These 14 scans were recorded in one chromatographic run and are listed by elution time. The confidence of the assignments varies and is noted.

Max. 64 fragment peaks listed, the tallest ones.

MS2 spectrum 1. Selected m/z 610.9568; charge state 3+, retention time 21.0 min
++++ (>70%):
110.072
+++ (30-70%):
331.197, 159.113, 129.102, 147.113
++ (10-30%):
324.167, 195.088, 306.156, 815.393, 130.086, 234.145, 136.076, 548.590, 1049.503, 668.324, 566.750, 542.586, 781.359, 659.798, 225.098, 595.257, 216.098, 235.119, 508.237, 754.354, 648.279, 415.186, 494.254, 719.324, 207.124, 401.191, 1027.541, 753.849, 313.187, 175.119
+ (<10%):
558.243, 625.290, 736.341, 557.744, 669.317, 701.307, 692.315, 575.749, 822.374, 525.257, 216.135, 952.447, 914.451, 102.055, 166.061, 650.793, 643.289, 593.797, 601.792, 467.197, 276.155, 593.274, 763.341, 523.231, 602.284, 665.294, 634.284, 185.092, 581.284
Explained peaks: {"immonium H": 110.072, "y3": 331.197, "a2": 159.113, "y1-H2O": 129.102, "y1": 147.113, "b3": 324.167, "b3-H2O": 306.156, "y7": 815.393, "y1-NH3": 130.086, "y2": 234.145, "immonium Y": 136.076, "y14^3": 548.590, "y9": 1049.503, "y6": 668.324, "b7": 781.359, "b12-H2O^2": 659.798, "internal HS": 225.098, "internal SQ": 216.098, "internal PH": 235.119, "b9^2": 508.237, "y13^2 isotope": 754.354, "y4": 494.254, "internal PH-CO": 207.124, "y13^2": 753.849, "y3-H2O": 313.187, "b11^2": 625.290, "y14^2": 822.374, "y9^2": 525.257, "y2-H2O": 216.135, "y8": 952.447, "internal HSQN": 467.197, "b7-H2O": 763.341, "internal PS": 185.092}
Putative peptide: SVHSQNQPHFSSYPSK with an M+1 precursor, probability 99%

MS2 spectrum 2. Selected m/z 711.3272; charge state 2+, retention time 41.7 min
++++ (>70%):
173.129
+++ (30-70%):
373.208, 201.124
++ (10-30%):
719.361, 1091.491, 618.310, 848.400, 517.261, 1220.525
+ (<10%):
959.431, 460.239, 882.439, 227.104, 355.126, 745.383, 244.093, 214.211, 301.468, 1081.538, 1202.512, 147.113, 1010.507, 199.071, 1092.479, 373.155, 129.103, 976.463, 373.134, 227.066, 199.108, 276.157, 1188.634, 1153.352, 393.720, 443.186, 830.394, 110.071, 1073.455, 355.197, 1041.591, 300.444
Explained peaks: {"a2": 173.129, "y3": 373.208, "b2": 201.124, "y7": 719.361, "y10": 1091.491, "y6": 618.310, "y8": 848.400, "y5": 517.261, "y11": 1220.525, "y9-NH3": 959.431, "y4": 460.239, "internal PE": 227.104, "internal EDQ-H2O": 355.126, "internal DQ": 244.093, "y11-H2O": 1202.512, "y1": 147.113, "y1-H2O": 129.103, "y9": 976.463, "internal EDQ": 373.134, "internal PE-CO": 199.108, "y2": 276.157, "y8-H2O": 830.394, "y3-H2O": 355.197}
Putative peptide: SLEDQETTGSPEK with an M+1 precursor, probability 99%

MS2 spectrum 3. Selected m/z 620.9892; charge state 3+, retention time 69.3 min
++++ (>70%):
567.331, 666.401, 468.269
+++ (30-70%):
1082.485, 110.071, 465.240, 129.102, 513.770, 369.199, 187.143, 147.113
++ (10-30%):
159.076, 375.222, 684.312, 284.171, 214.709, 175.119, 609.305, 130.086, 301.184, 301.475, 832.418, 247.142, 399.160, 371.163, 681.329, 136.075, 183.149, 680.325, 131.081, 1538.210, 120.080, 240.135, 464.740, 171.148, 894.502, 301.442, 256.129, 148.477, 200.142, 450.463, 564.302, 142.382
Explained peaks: {"y5": 567.331, "y6": 666.401, "y4": 468.269, "b11": 1082.485, "immonium H": 110.071, "y3": 369.199, "internal AS": 159.076, "y5^2": 284.171, "y1": 175.119, "b6": 609.305, "b4": 399.160, "a4": 371.163, "b7": 680.325, "internal AS-CO": 131.081, "y8": 894.502}
Putative peptide: SSSHPLASAEDIVVVHGR, probability 99%

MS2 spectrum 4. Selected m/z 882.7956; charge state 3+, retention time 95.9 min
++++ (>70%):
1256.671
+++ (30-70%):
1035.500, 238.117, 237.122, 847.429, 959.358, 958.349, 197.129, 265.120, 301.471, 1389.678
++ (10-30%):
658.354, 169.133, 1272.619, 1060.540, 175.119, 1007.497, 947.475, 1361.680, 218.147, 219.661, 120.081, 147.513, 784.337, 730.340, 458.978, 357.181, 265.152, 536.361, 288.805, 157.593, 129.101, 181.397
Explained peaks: {"y12": 1256.671, "b10": 1035.500, "b8": 847.429, "b14": 1389.678, "b13-H2O": 1272.619, "y10": 1060.540, "y9": 947.475, "y2": 218.147, "b7-H2O": 730.340, "y1-H2O": 129.101}
Putative peptide: RSSTSQTVSTPASVPVIESAEAIEAK with an M+1 precursor, probability 60%

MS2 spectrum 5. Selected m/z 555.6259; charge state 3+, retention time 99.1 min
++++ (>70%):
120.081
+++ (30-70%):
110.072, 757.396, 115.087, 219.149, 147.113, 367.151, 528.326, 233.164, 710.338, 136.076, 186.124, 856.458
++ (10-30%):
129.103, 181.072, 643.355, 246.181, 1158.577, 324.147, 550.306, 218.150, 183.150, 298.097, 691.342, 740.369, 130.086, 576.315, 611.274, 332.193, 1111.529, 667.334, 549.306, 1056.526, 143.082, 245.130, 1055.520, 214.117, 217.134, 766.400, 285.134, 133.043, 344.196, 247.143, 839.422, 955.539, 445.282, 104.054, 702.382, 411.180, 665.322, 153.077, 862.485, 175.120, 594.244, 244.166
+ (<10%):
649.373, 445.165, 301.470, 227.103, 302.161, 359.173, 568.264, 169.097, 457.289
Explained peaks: {"immonium F": 120.081, "immonium H": 110.072, "y7": 757.396, "internal FV-CO": 219.149, "y1": 147.113, "b2": 367.151, "y5": 528.326, "b5": 710.338, "internal VN-CO": 186.124, "y8": 856.458, "y1-H2O": 129.103, "b1": 181.072, "y6": 643.355, "y7-NH3": 740.369, "y1-NH3": 130.086, "b4": 611.274, "internal PF": 245.130, "internal VN": 214.117, "internal PF-CO": 217.134, "internal PFV": 344.196, "internal FV": 247.143, "y9": 955.539, "internal FVVV": 445.282, "a1": 153.077, "y2": 244.166, "y4": 457.289}
Putative peptide: (carb)-HWPFVVVNDAGRPK, probability 85%

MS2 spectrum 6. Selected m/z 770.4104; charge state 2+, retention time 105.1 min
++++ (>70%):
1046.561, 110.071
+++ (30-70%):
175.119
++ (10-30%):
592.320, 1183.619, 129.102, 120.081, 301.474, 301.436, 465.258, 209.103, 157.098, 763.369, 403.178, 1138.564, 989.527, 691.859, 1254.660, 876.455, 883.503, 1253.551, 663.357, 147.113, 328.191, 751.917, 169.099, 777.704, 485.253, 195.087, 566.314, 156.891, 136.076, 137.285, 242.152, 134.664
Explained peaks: {"y9": 1046.561, "immonium H": 110.071, "y1": 175.119, "y10^2": 592.320, "y10": 1183.619, "a2": 129.102, "internal AH": 209.103, "b2": 157.098, "y6": 763.369, "y8": 989.527, "y13^2": 691.859, "y11": 1254.660, "y7": 876.455, "b8": 663.357, "internal HG": 195.087}
Putative peptide: GVAGAHGLLC(cam)LLSDR with an M+1 precursor, probability 99%

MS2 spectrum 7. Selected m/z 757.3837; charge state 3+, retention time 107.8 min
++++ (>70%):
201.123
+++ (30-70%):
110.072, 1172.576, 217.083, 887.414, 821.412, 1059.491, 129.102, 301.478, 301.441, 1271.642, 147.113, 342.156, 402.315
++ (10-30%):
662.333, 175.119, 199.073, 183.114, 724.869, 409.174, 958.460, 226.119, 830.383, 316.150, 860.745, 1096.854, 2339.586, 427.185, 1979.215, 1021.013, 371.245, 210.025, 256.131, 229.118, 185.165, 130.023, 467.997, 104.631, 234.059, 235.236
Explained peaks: {"a2": 201.123, "immonium H": 110.072, "y11": 1172.576, "internal SE": 217.083, "y8": 887.414, "y10": 1059.491, "y12": 1271.642, "internal FGH": 342.156, "y1": 175.119, "internal SE-H2O": 199.073, "y14-NH3^2": 724.869, "y9": 958.460, "y7": 830.383, "b3": 316.150, "b4-H2O": 427.185, "y19^2": 1021.013, "y3": 371.245, "b2": 229.118}
Putative peptide: EVSEVIFGHVLTAGC(cam)GQNPVR with an M+1 precursor, probability 99%

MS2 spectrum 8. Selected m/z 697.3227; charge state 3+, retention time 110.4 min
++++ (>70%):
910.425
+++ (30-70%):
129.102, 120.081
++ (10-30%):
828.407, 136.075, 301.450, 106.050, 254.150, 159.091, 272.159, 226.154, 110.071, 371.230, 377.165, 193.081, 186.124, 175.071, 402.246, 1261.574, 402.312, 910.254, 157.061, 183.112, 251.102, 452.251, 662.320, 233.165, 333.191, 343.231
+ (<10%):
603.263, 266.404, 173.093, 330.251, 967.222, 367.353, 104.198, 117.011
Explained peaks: {"immonium F": 120.081, "y8": 828.407, "immonium Y": 136.075, "y1": 106.050, "immonium W": 159.091, "y4": 377.165, "y2": 193.081, "b2": 186.124, "y2-H2O": 175.071, "internal PKPE": 452.251, "b3": 333.191, "y6": 603.263}
Putative peptide: GKFTDFWDYTPKPEPSSS with an M+1 precursor, probability 90%

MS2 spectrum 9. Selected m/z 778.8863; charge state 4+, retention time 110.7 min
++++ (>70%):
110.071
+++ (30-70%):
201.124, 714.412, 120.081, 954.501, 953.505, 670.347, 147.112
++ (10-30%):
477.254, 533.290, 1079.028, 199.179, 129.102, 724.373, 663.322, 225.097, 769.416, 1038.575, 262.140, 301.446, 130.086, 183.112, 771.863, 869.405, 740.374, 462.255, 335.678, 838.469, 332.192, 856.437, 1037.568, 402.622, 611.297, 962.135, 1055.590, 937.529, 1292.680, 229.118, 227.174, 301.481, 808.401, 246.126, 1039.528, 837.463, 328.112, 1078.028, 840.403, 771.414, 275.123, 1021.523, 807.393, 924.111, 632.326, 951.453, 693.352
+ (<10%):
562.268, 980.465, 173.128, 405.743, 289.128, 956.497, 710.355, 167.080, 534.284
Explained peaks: {"immonium H": 110.071, "a2": 201.124, "immonium F": 120.081, "y1": 147.112, "y1-H2O": 129.102, "b9-NH3": 1038.575, "y1-NH3": 130.086, "y7": 869.405, "y6": 740.374, "y3": 332.192, "b9-H2O": 1037.568, "b9": 1055.590, "b2": 229.118, "y9": 1039.528, "b21^3": 840.403, "y9-H2O": 1021.523, "y23^3": 924.111, "y8-NH3": 951.453, "y16^2": 980.465}
Putative peptide: EVLAERPLFPHVLC(cam)HNC(cam)AVEFNFGQK with an M+1 precursor, probability 85% or EVLAERPLFPHVLC(cam)HN(deam)C(cam)AVEFNFGQK, probability 5%
A deamidated peptide is hard to tell from a heavier isotope of the unmodified one.

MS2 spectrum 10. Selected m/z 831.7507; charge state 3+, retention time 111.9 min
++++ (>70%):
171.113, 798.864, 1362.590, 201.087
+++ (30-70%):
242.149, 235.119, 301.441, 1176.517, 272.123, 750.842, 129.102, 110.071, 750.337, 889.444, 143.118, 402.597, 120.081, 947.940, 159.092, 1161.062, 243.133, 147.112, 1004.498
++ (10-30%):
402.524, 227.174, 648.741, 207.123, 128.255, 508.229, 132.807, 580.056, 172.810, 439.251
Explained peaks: {"b2": 171.113, "y13^2": 798.864, "y11": 1362.590, "internal AE": 201.087, "b3": 242.149, "internal PH": 235.119, "y10": 1176.517, "internal AAE": 272.123, "y12^2 isotope": 750.842, "immonium H": 110.071, "y12^2": 750.337, "y7": 889.444, "a2": 143.118, "y16^2": 947.940, "immonium W": 159.092, "y20^2": 1161.062, "internal EL": 243.133, "y8": 1004.498, "internal LL": 227.174, "internal PH-CO": 207.123}
Putative peptide: VAAELLALNPHWDGDTIYHEAR with an M+2 precursor, probability 90%

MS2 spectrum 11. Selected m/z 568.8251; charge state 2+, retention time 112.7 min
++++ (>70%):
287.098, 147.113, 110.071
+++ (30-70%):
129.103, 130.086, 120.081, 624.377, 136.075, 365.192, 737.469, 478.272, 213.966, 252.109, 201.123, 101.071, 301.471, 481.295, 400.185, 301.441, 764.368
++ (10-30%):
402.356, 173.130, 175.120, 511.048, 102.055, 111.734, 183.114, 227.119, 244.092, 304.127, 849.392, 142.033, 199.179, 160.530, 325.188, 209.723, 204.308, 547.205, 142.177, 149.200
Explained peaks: {"b2": 287.098, "y1": 147.113, "immonium H": 110.071, "y1-H2O": 129.103, "y1-NH3": 130.086, "y5": 624.377, "internal IHN": 365.192, "y6": 737.469, "immonium Q": 101.071, "y8-NH3^2": 481.295, "b3": 400.185, "b6": 764.368}
Putative peptide: (carb)-DQLIHNLLK, probability 80%

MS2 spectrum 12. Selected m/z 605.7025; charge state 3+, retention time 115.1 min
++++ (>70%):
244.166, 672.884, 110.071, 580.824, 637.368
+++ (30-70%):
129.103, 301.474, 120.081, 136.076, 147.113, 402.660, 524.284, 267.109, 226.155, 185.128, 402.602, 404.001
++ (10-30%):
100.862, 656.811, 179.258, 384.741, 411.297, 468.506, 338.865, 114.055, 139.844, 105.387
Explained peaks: {"y2": 244.166, "b12^2": 672.884, "immonium H": 110.071, "b10^2": 580.824, "b11^2": 637.368, "y1-H2O": 129.103, "y1": 147.113, "b9^2": 524.284, "b2": 267.109, "y2-H2O": 226.155, "internal LA": 185.128, "internal LLLA": 411.297}
Putative peptide: HEVLSRDPLLLAIIPK with an M+1 precursor, probability 90%

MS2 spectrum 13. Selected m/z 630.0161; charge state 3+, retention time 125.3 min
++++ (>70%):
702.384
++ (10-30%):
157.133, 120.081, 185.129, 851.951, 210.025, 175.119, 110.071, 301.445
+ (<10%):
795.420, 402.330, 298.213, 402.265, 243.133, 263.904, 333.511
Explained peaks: {"y11^2": 702.384, "a2": 157.133, "b2": 185.129, "y14^2": 851.951, "y1": 175.119, "y13^2": 795.420, "b3": 298.213, "internal EL": 243.133}
Putative peptide: ALLADPSYRELIEQLR with an M+1 precursor, probability 90%

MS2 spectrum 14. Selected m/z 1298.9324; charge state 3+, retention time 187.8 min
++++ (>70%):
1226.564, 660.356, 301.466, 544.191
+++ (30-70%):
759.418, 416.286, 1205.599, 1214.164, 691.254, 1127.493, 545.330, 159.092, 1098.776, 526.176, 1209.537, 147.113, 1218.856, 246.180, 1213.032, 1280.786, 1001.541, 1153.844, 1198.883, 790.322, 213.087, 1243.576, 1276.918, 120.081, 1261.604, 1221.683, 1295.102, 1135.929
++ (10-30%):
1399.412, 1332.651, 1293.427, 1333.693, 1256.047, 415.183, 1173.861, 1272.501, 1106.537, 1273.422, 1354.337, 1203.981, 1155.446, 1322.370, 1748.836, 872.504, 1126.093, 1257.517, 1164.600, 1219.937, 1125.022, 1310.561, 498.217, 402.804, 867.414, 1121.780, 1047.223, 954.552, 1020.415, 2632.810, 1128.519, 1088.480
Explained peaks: {"b12": 1226.564, "y6": 660.356, "internal PDESD": 544.191, "y7": 759.418, "y4": 416.286, "internal PDESDF": 691.254, "b11": 1127.493, "y5": 545.330, "immonium W": 159.092, "b12-NH3": 1209.537, "y1": 147.113, "y2": 246.180, "y9": 1001.541, "b2": 213.087, "immonium F": 120.081, "y12": 1332.651, "internal DEGL": 415.183, "y15": 1748.836, "y8": 872.504, "internal PLDGD": 498.217}
Putative peptide: DPFPLDGDGNVVPDESDFVETWEAMEELVDEGLVK with an M+2 precursor, probability 90%

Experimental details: The biological material was derived from Sus scrofa domesticus. Enzyme used for proteolysis: trypsin. Tandem mass spectra were obtained on Q Exactive HF by means of HCD fragmentation.